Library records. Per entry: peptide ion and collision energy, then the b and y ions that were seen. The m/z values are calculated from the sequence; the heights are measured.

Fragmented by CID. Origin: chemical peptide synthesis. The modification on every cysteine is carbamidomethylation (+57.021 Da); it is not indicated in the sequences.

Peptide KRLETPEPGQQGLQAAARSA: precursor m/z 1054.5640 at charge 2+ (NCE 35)
333.188[1%] "y3"
398.287[4%] "b3"
404.225[3%] "y4"
475.262[4%] "y5"
527.330[27%] "b4"
546.299[6%] "y6"
579.305[2%] "y12²⁺"
627.831[2%] "y13²⁺"
628.378[8%] "b5"
661.347[1%] "b12²⁺"
674.358[5%] "y7"
692.352[2%] "y14²⁺"
717.889[1%] "b13²⁺"
725.430[3%] "b6"
740.879[3%] "y15²⁺"
787.442[3%] "y8"
791.403[2%] "y16²⁺"
817.436[3%] "b15²⁺"
844.464[12%] "y9"
852.955[5%] "b16²⁺"
854.473[100%] "b7"
912.466[2%] "y18²⁺"
951.526[2%] "b8"
966.524[52%] "b18²⁺"
972.522[8%] "y10"
1008.547[5%] "b9"

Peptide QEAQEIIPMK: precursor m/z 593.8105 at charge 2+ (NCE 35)
258.108[5%] "b2"
278.153[1%] "y2"
301.191[1%] "y5²⁺"
329.146[5%] "b3"
365.712[2%] "y6²⁺"
375.206[100%] "y3"
457.204[4%] "b4"
465.260[7%] "y8²⁺"
488.290[33%] "y4"
529.781[3%] "y9²⁺"
586.247[2%] "b5"
601.374[5%] "y5"
699.331[4%] "b6"
730.417[15%] "y6"
812.415[22%] "b7"
858.475[3%] "y7"
909.468[1%] "b8"
929.512[16%] "y8"
1040.508[2%] "b9"
1058.555[8%] "y9"

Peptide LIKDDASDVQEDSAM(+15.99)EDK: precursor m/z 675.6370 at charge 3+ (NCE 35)
227.175[7%] "b2"
262.140[7%] "y2"
269.613[1%] "y4²⁺"
293.166[1%] "b5²⁺"
305.131[1%] "y5²⁺"
348.647[2%] "y6²⁺"
355.270[5%] "b3"
372.200[4%] "b7²⁺"
391.182[15%] "y3"
406.161[3%] "y7²⁺"
429.714[10%] "b8²⁺"
470.297[14%] "b4"
470.682[14%] "y8²⁺"
479.248[25%] "b9²⁺"
534.711[31%] "y9²⁺"
538.218[19%] "y4"
543.277[42%] "b10²⁺"
584.245[23%] "y10²⁺"
585.324[10%] "b5"
607.799[49%] "b11²⁺"
609.255[38%] "y5"
641.759[11%] "y11²⁺"
656.361[29%] "b6"
665.312[29%] "b12²⁺"
685.275[3%] "y12²⁺"
696.287[30%] "y6"
708.828[11%] "b13²⁺"
720.793[3%] "y13²⁺"
743.393[11%] "b7"
744.347[10%] "b14²⁺"
778.307[5%] "y14²⁺"
811.314[65%] "y7"
817.864[10%] "b15²⁺"
835.820[4%] "y15²⁺"
858.420[42%] "b8"
882.386[17%] "b16²⁺"
899.868[21%] "y16²⁺"
940.356[100%] "y8"
956.410[4%] "y17²⁺"
957.489[35%] "b9"
1068.415[29%] "y9"
1085.547[10%] "b10"
1167.483[2%] "y10"
1214.590[2%] "b11"
1282.510[1%] "y11"
1416.649[1%] "b13"
1487.686[1%] "b14"
1555.606[1%] "y14"

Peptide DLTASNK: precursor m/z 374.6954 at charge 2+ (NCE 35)
147.113[3%] "y1"
210.116[1%] "y4²⁺"
229.118[40%] "b2"
261.156[3%] "y2"
317.182[2%] "y6²⁺"
330.166[13%] "b3"
348.188[7%] "y3"
401.203[2%] "b4"
419.225[20%] "y4"
488.235[4%] "b5"
520.273[100%] "y5"
602.278[2%] "b6"
633.357[1%] "y6"